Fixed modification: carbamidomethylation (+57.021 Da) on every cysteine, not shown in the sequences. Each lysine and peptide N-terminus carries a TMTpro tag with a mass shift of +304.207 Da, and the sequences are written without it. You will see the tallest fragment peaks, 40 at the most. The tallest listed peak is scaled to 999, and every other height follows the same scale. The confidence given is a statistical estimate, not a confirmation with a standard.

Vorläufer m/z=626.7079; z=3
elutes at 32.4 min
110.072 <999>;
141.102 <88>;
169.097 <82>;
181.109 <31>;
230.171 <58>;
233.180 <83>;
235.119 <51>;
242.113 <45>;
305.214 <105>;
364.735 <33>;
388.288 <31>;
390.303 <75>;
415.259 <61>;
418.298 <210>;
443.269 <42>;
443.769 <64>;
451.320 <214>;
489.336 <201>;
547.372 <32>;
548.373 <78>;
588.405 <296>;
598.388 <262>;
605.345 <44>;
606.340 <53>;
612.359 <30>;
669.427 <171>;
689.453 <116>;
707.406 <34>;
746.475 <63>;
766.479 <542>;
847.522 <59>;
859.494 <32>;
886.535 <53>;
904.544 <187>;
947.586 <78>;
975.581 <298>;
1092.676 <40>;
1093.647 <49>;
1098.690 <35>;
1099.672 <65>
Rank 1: IAVTGTGAHPAFK
Posterior probability: 99%
Theoretical neutral mass: 1877.1020 Da | Intensity explained: 82% | Backbone bonds with an ion: 12 of 12 | Source protein: Glutathione peroxidase 7 (GPX7, Q96SL4) | Location: 118-130 | Precursor neutral mass: 1877.102 Da | Stretches of unproven order: none
Peak labels:
ion	m/z
y1	451.320
y2	598.388
y3	669.427
y4	766.479
b1	418.298
b2	489.336
b3	588.405
b4	689.453
b5	746.475
b6	847.522
b7	904.544
b8	975.581
b10²⁺	605.345
b7-H2O	886.535
a1	390.303
a8	947.586
internal-PA-CO	141.102
internal-PA	169.097
internal-HP	235.119
imm. H	110.072
tag ion	305.214

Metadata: The sample analysed here came from Homo sapiens. Conditions of this sample: material: cells; health: childhood B cell precursor acute lymphoblastic leukemia; extract: soluble protein after heat treatment; fraction: 56. Protease used: trypsin. The mass spectrometer used was Q Exactive HF, with HCD as the fragmentation method.